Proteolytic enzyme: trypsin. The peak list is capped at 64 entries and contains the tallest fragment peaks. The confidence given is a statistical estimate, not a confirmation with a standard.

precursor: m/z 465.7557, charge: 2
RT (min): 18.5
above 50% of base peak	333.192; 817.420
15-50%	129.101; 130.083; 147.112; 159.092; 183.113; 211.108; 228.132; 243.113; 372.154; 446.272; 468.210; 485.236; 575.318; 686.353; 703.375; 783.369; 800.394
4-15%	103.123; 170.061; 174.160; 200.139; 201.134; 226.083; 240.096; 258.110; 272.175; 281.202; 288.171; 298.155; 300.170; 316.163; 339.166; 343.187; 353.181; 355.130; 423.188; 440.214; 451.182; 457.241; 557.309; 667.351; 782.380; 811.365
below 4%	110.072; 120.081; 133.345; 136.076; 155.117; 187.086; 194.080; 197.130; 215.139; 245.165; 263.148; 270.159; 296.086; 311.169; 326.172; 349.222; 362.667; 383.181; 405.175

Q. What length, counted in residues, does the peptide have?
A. Peptide length = 7 residues.

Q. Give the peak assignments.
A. {"129.101": "y1-18", "147.112": "y1", "159.092": "imm. W", "200.139": "a2", "211.108": "b2-17", "228.132": "b2", "240.096": "int(QE-18)", "258.110": "int(QE)", "272.175": "int(IW-28)", "300.170": "int(IW)", "316.163": "y2-17", "333.192": "y2", "339.166": "b3-17", "343.187": "y5-18^2", "372.154": "int(NQE)", "446.272": "y3", "457.241": "parent-17^2", "468.210": "b4-17", "485.236": "b4", "557.309": "y4-18", "575.318": "y4", "686.353": "y5-17", "703.375": "y5", "800.394": "y6-17", "817.420": "y6"}

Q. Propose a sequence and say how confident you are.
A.
1) LNQEIWK | 99%